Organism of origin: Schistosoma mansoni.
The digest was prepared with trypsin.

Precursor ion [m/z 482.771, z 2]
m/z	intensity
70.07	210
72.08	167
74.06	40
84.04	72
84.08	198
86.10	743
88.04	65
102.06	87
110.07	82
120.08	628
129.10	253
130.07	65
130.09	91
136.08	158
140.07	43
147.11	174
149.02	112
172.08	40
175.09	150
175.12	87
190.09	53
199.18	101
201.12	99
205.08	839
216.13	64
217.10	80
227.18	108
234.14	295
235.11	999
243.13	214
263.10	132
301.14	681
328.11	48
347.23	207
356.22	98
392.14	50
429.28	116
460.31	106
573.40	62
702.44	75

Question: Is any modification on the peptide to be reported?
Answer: No modifications to list.

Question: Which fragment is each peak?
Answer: 147.11 = y1 +K, 234.14 = y2 +S, 347.23 = y3 +L, 460.31 = y4 +I, 573.40 = y5 +I, 702.44 = y6 +E, 263.10 = b2 +DF, 392.14 = b3 +E, 129.10 = y1-H2O, 130.09 = y1-NH3, 216.13 = y2-H2O, 88.04 = a1, 235.11 = a2, 199.18 = int. II-CO, 201.12 = int. LS, 227.18 = int. II, 243.13 = int. EI, 356.22 = int. EII, 84.04 = Imm-E-H2O, 84.08 = Imm-K-NH3, 86.10 = Imm-L/I, 102.06 = Imm-E, 120.08 = Imm-F

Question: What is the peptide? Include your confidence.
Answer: DFEIILSK
Estimated probability: 0.99

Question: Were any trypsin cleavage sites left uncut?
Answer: None were missed.

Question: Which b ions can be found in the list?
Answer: b2 and b3.